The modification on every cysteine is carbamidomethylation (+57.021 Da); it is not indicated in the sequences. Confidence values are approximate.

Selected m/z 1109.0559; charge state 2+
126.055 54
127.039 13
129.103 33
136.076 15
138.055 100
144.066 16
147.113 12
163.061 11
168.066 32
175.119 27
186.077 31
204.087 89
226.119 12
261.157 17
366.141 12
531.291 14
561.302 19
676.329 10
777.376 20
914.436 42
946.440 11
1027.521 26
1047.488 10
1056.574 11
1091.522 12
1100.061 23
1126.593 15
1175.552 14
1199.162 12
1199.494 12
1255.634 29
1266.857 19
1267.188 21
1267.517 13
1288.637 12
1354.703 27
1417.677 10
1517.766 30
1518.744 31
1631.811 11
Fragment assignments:
y1 +K	147.113
y2 +N	261.157
y6	561.302
y7 +D	676.329
y8 +T	777.376
y9 +H	914.436
y10 +I	1027.521
y11 +V	1126.593
y12 +E	1255.634
y13 +V	1354.703
y14 +Y	1517.766
y1-H2O	129.103
Y immonium	136.076
Top candidate: LGTNDAQYVEVIHTDGSGVNK, 99%
Precursor mass error: +11.9 ppm | Matched intensity: 32% | Cleavages seen: 11 of 20 | Observed mass: 2216.097 Da
Apparently also in the isolation window: KQSLQLTEIQTHYDEVQR (2+), giving y1 175.119, y4 531.291, y7 946.440, y8 1047.488, y9 1175.552, y10 1288.637, y11 1417.677, y13 1631.811

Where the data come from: Material from Bombyx mori was analysed. Recorded for this sample: extract: HILIC glycopeptide enrichment, trypsin in-solution digest. The digest was prepared with trypsin. Fragmentation was carried out by HCD, with Q Exactive HF as the instrument.